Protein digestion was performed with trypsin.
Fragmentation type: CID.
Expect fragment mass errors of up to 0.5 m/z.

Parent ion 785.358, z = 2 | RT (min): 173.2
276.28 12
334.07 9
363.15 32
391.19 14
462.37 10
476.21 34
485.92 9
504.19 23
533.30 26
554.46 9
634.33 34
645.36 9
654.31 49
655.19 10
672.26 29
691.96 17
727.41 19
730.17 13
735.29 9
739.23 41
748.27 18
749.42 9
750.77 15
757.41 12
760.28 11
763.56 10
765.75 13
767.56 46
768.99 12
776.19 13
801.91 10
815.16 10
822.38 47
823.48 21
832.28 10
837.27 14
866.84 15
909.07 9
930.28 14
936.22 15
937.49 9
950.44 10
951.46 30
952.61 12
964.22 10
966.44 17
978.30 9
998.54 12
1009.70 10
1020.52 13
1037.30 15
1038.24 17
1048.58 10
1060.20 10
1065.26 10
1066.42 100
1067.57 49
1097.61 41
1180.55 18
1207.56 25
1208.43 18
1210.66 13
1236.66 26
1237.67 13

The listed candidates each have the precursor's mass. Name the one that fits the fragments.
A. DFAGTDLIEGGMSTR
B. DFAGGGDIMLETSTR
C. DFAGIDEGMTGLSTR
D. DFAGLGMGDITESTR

C; DFAGIDEGMTGLSTR. Matching b and y ions: 8 for A, 13 for B, 19 for C and 14 for D.

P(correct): 0.99
Identified fragments: [(276.28, "y2"), (334.07, "b3"), (363.15, "y3"), (391.19, "b4"), (476.21, "y4"), (504.19, "b5"), (533.30, "y5"), (634.33, "y6"), (654.31, "y13^2+"), (748.27, "b7"), (749.42, "b7 isotope"), (776.19, "precursor-H2O^2+"), (822.38, "y8"), (823.48, "y8 isotope"), (936.22, "b9"), (951.46, "y9"), (952.61, "y9 isotope"), (1037.30, "b10"), (1066.42, "y10"), (1067.57, "y10 isotope"), (1207.56, "b12"), (1208.43, "b12 isotope"), (1236.66, "y12"), (1237.67, "y12 isotope")]